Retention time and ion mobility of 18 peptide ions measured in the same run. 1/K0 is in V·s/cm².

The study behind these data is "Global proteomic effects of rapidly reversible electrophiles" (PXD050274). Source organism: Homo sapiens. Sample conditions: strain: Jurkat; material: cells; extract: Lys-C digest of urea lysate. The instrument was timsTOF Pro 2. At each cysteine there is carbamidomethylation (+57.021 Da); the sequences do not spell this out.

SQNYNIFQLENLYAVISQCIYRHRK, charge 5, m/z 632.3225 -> 1/K0 0.832, RT 48.0 min
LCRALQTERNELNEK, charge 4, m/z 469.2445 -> 1/K0 0.786, RT 20.4 min
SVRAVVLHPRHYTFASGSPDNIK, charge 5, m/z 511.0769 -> 1/K0 0.832, RT 24.4 min
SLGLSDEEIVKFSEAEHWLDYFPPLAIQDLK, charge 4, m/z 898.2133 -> 1/K0 1.082, RT 53.8 min
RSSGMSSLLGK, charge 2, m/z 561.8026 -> 1/K0 0.867, RT 24.3 min
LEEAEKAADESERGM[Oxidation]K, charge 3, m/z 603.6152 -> 1/K0 0.824, RT 15.7 min
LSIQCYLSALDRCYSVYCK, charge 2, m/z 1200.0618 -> 1/K0 1.258, RT 44.3 min
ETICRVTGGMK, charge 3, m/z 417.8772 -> 1/K0 0.715, RT 19.9 min
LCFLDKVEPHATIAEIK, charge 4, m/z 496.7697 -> 1/K0 0.819, RT 34.3 min
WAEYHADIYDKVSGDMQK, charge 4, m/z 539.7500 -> 1/K0 0.843, RT 29.7 min
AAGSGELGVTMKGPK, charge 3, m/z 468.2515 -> 1/K0 0.796, RT 23.0 min
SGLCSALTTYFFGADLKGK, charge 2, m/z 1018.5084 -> 1/K0 1.241, RT 44.4 min
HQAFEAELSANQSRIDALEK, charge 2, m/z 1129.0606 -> 1/K0 1.240, RT 30.3 min
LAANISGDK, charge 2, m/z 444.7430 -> 1/K0 0.756, RT 18.9 min
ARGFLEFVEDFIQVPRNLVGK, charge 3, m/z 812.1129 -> 1/K0 1.010, RT 53.5 min
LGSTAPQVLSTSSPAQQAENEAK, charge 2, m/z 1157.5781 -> 1/K0 1.212, RT 28.7 min
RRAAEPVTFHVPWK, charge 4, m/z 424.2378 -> 1/K0 0.758, RT 28.6 min
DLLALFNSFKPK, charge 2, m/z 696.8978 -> 1/K0 1.028, RT 48.9 min